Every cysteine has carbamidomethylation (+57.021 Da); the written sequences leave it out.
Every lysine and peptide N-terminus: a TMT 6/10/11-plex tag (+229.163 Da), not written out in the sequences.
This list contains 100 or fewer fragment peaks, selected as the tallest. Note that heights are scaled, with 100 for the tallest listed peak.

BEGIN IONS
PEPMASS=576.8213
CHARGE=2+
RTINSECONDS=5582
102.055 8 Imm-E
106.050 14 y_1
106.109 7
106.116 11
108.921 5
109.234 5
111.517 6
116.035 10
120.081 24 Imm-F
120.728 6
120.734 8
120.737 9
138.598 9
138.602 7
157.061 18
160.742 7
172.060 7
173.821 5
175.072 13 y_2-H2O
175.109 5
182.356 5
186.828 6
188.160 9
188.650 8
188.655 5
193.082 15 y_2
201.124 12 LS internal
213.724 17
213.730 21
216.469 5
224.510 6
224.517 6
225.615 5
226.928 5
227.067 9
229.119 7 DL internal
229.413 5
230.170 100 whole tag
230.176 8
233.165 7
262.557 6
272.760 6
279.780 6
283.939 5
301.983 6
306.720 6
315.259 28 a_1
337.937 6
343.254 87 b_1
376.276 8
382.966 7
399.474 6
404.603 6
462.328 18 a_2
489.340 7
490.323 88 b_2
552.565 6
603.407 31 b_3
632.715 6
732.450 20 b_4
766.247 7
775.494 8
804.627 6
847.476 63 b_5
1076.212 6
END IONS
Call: LFLEDLSS
Certainty: almost certain, 99%
Alternative assignments: nothing close
Modified residues: only the fixed ones | Formula: C50[13C]4H86N9[15N]O17 | Cleavages seen: 7 of 7 | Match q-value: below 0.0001 | From protein: Uncharacterized protein, isoform A (gh06087, Q86BM0) | Measured neutral mass: 1151.628 Da | Residues whose order the peaks leave open: none

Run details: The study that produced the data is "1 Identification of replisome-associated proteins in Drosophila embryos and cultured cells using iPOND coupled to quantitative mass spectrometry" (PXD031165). Sample source (organism): Drosophila melanogaster. Conditions of this sample: material: whole embryos; time: 3-5 h after egg laying (post-MZT); extract: iPOND streptavidin pull-down of EdU-labelled nascent chromatin; multiplexed conditions: EdU pulse and thymidine chase replicates. The protein sample was treated with trypsin for digestion. Ion dissociation was performed by HCD.